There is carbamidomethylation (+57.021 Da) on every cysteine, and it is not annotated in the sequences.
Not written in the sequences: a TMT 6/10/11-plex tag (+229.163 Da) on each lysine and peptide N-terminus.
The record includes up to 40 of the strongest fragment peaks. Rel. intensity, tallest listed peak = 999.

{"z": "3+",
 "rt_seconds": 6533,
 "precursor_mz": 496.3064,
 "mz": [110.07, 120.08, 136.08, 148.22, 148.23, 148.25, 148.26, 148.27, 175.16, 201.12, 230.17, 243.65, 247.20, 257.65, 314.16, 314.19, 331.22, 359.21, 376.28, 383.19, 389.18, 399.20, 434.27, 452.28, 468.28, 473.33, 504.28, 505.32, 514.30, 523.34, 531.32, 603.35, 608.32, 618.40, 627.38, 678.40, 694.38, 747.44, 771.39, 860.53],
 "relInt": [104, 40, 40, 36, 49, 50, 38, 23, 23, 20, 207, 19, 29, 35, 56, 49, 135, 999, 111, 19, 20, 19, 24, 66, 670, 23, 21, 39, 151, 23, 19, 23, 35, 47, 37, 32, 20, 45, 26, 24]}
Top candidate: FHLLELEK
Conf.: 99%
Modified residues: only the fixed ones
Elemental formula: C65[13C]8H117N13[15N]2O17
Theoretical neutral mass: 1485.8961 Da
Cleavages seen: 6 of 7
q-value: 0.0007
Peak annotations: 110.07 -> imm H, 120.08 -> imm F, 230.17 -> intact tag, 257.65 -> b2++, 314.19 -> b3++, 376.28 -> y1+, 505.32 -> y2+, 514.30 -> b2+, 618.40 -> y3+, 627.38 -> b3+, 747.44 -> y4+, 860.53 -> y5+

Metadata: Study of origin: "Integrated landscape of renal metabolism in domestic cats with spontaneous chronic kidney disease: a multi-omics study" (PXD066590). Material from Felis catus was analysed. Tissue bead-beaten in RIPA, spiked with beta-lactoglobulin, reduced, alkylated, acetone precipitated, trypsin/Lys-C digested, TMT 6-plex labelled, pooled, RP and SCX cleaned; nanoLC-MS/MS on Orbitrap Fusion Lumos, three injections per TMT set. Recorded for this sample: material: kidney medulla. Cleaved with trypsin. Spectrometer: Orbitrap Fusion Lumos.